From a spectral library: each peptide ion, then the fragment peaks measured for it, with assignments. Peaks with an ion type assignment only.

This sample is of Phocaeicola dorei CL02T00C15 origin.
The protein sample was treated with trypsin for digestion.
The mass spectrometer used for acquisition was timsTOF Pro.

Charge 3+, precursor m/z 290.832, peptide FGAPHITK
• (498.3002; 100) <y4>
• (595.3550; 62) <y5>
• (361.2484; 57) <y3>
• (480.2907; 47) <y4-H2O>
• (363.1764; 30) <GAPH internal>
• (298.1813; 22) <y5²⁺>
• (449.2511; 22) <PHIT internal>
• (249.6567; 17) <y4²⁺>
• (248.1591; 16) <y2>
• (481.2727; 11) <y4-NH3>
P(correct): 0.90

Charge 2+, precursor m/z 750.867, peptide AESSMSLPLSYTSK
• (795.4213; 100) <y7>
• (995.5383; 39) <y9>
• (688.2950; 17) <b7-H2O>
• (908.5146; 16) <y8>
• (585.2877; 12) <y5>
• (742.3601; 12) <parent-NH3²⁺>
• (357.1402; 11) <b4-H2O>
• (506.1960; 10) <b5>
• (375.1543; 10) <b4>
• (706.3041; 9) <b7>
• (488.1811; 8) <b5-H2O>
• (393.1479; 7) <SSMS internal>
• (288.1172; 7) <b3>
• (650.8239; 7) <y12²⁺>
• (498.2627; 7) <y4>
• (698.3774; 7) <y6>
• (593.2271; 6) <b6>
• (478.1981; 5) <a5>
• (1126.5923; 5) <y10>
• (335.1933; 5) <y3>
P(correct): 0.99

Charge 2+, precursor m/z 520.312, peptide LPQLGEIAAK
• (463.7695; 100) <y9²⁺>
• (701.4167; 55) <y7>
• (829.4781; 31) <y8>
• (588.3372; 25) <y6>
• (455.2556; 19) <y9-NH3²⁺>
• (610.3527; 18) <a6>
• (812.4487; 15) <y8-NH3>
• (402.2686; 8) <y4>
• (926.5232; 8) <y9>
• (822.4704; 6) <b8>
• (339.2035; 6) <b3>
• (452.2804; 5) <b4>
• (638.3468; 5) <b6>
• (811.4687; 4) <y8-H2O>
• (511.8013; 4) <parent-NH3²⁺>
• (406.2371; 4) <y8-H2O²⁺>
• (289.1837; 4) <y3>
P(correct): 0.99

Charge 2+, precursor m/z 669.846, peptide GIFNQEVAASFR
• (551.2962; 100) <y5>
• (650.3589; 67) <y6>
• (779.4050; 61) <y7>
• (661.3278; 51) <parent-NH3²⁺>
• (480.2578; 45) <y4>
• (907.4680; 35) <y8>
• (230.1116; 32) <AAS internal>
• (584.7892; 28) <y10²⁺>
• (409.2189; 25) <y3>
• (390.1768; 21) <FNQ internal>
• (432.2285; 20) <b4>
• (415.2023; 20) <b4-NH3>
• (689.3242; 17) <b6>
• (463.2296; 16) <y4-NH3>
P(correct): 0.99